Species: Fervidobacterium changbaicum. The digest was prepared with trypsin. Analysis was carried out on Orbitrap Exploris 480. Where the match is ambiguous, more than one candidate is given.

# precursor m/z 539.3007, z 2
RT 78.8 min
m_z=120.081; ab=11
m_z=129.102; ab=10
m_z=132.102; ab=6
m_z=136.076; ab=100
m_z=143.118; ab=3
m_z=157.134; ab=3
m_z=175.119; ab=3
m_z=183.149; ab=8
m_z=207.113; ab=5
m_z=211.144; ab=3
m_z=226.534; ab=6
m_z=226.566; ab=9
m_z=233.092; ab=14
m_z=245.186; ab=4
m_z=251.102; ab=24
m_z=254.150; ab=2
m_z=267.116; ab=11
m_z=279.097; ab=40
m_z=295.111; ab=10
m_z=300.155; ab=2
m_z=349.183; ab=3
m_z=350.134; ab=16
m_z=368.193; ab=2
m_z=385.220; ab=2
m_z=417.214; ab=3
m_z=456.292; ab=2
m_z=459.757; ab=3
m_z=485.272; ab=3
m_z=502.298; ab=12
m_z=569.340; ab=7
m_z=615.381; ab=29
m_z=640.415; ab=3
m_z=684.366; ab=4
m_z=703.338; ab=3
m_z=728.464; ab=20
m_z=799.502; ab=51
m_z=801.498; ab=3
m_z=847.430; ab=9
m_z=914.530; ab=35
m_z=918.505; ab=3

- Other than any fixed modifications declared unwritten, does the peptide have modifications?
  The answer is no.

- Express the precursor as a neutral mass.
  The expression (m/z − 1.00728) × 2 evaluates to 1076.587 Da.

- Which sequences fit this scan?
    DYAQKNILL, highly likely

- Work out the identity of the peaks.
  imm Y at 136.08, y7 at 799.50, b2 at 279.10, a2 at 251.10, y6 at 728.46, b3 at 350.13, y1 at 132.10, y2 at 245.19, b7^2+ at 417.21

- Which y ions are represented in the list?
  y1, y2, y6 and y7.